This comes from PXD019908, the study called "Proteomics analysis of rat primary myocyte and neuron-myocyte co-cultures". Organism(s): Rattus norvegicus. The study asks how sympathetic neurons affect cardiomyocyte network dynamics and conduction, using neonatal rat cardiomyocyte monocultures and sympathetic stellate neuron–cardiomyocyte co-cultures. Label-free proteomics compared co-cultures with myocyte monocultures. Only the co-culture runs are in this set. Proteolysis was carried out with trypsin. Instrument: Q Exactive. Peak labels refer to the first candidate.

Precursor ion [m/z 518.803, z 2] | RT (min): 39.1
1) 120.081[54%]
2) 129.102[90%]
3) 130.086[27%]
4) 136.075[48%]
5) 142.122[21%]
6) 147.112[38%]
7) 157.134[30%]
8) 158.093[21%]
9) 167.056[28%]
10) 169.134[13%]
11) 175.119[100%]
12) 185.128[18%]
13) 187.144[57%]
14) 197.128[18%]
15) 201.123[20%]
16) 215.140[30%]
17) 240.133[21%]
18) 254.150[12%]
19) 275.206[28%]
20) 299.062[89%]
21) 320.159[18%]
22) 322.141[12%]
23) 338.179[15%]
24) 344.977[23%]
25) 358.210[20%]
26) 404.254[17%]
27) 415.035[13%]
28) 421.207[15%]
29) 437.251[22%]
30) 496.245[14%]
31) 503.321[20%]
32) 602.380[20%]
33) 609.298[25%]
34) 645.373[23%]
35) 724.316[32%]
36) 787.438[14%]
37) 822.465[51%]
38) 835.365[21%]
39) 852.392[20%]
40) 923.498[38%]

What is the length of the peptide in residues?
9 amino acid residues.

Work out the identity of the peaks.
147.112 = y1, 275.206 = y2, 404.254 = y3, 503.321 = y4, 602.380 = y5, 822.465 = y7, 923.498 = y8, 215.140 = b2, 129.102 = y1-18, 130.086 = y1-17, 197.128 = b2-18, 254.150 = b3-18, 187.144 = a2, 320.159 = GYV internal, 421.207 = TGYV internal, 136.075 = imm(Y)

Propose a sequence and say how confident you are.
#1 ITGYVVEKK | 0.99

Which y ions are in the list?
y1, y2, y3, y4, y5, y7 and y8.

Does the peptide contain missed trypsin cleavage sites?
Count: 1. Location: after K8.

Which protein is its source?
Titin (Ttn, A0A8I5ZUN3), residues 22795 to 22803.

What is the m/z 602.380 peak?
m/z 602.380 corresponds to y5, i.e. the last 5 residues (VVEKK), charge 1+.